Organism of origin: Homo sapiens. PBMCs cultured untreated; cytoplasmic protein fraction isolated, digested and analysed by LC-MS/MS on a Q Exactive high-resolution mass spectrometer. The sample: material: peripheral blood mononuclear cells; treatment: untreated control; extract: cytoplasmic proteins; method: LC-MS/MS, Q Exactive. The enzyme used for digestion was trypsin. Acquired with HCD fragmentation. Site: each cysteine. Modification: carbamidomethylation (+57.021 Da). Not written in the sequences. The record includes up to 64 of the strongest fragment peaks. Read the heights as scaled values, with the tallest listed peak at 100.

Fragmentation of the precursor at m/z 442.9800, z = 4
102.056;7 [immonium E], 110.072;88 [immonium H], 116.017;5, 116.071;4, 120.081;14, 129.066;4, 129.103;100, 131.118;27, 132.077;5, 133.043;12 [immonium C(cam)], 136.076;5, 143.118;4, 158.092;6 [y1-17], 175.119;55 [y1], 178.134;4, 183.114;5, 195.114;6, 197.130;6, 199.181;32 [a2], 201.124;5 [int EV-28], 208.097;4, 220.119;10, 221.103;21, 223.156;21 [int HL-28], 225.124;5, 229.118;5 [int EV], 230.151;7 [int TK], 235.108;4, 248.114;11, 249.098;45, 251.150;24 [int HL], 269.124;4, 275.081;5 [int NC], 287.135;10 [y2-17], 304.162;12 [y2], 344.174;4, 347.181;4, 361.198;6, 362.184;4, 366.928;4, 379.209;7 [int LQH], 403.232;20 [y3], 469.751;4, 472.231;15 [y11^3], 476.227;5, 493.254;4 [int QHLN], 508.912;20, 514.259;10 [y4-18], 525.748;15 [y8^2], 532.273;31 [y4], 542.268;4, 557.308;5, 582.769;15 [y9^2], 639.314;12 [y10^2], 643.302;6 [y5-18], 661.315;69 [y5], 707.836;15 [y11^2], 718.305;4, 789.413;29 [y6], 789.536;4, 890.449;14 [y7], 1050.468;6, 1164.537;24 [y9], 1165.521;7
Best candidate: LLQHLNCTKEEVER (99%)
Modified residues: only the fixed ones
Chemical formula: C74H125N23O25S
Mass error: -1.6 ppm
Explained intensity: 61%
Bond coverage: 11 of 13
From protein: Caspase-10 (CASP10, Q92851)
Order not shown by the fragments: L1-Q3